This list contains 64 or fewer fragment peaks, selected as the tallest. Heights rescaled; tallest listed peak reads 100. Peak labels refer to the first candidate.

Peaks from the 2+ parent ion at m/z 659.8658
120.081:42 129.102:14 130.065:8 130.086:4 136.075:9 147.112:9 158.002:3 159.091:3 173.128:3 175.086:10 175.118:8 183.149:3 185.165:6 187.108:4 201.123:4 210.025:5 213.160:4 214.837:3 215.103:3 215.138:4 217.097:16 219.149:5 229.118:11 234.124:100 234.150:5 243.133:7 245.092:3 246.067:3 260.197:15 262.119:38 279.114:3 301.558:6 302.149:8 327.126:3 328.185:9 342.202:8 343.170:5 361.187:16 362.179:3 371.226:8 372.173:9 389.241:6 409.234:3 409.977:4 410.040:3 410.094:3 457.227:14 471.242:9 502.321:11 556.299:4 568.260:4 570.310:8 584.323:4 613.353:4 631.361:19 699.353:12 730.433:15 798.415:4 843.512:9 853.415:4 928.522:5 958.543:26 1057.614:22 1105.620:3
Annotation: y_1 +K 147.112; y_2 +I 260.197; y_3 +E 389.241; y_4 +L 502.321; y_5 +E 631.361; y_6 +V 730.433; y_7 +L 843.512; y_8 +D 958.543; y_9 +V 1057.614; b_2 +NF 262.119; b_3 +V 361.187; y_1-18 129.102; y_1-17 130.086; y_3-18 371.226; y_5-18 613.353; b_2-17 245.092; b_3-18 343.170; a_2 234.124; internal LV-28 185.165; internal VD-28 187.108; internal DL-28 201.123; internal LV 213.160; internal VD 215.103; internal EL-28 215.138; internal DL 229.118; internal EL 243.133; internal VDL 328.185; internal LVE 342.202; internal ELE 372.173; internal DLVE 457.227; internal VELE 471.242; imm. F 120.081
Candidates, best first:
1. NFVDLVELEIK (confidence 99%)
Formula: C61H99N13O19 | Theoretical neutral mass: 1317.7180 Da | Precursor mass error: -0.7 ppm | Explained intensity: 73% | Cleavages seen: 9 of 10 | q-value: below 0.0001 | Protein: Sorting nexin/Vps5-like C-terminal domain-containing protein (DPMN_098889, A0A9D4R6S2) | Position in protein: 204-214 | Precursor neutral mass: 1317.717 Da | Stretches of unproven order: N1-F2

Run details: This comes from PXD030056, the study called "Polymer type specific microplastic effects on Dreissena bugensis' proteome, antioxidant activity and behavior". Sample species: Dreissena rostriformis bugensis. Sample details: material: digestive gland. The peptides result from digestion with trypsin. Which instrument? Q Exactive HF-X.